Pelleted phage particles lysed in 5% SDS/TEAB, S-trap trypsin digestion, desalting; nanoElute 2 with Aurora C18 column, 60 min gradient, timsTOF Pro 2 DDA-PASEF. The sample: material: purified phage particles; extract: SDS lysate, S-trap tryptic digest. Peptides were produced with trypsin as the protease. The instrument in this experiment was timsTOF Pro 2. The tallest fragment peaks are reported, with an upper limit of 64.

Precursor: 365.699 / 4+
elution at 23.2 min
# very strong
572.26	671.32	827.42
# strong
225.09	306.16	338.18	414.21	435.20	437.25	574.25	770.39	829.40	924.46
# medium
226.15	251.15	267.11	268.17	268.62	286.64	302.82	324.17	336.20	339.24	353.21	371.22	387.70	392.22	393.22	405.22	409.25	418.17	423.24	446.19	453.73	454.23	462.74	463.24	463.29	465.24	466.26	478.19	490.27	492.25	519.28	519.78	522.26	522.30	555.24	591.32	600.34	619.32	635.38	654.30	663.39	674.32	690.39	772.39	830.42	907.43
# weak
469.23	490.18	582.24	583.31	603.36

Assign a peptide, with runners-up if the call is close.
VVSHLPGVVHEMR
Reliability: 0.99
Runners-up: none

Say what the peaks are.
ion	m/z
HL internal	251.15
HE internal	267.11
b3-H2O+	268.17
y4++	286.64
y2+	306.16
VSH internal	324.17
VVH internal	336.20
SHL internal	338.18
PGVV internal	353.21
GVVH internal	393.22
b4-H2O+	405.22
y7++	414.21
y3-NH3+	418.17
b4+	423.24
y3+	435.20
VSHL internal	437.25
y8-H2O++	453.73
y12+++	454.23
y8++	462.74
VVHE internal	465.24
PGVVH internal	490.27
y9++	519.28
y9++ 13C	519.78
y4-NH3+	555.24
y4+	572.26
PGVVHE internal	619.32
y5-NH3+	654.30
y5+	671.32
b7+	690.39
y6+	770.39
y7+	827.42
y8-NH3+	907.43
y8+	924.46

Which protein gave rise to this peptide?
Head-to-tail connector protein (17, Q9B0A4), residues 13 to 25.

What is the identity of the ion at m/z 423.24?
That peak, m/z 423.24, is b4+: the first 4 residues (VVSH), charge 1+.

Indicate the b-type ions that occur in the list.
b4 and b7.

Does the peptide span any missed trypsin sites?
Zero.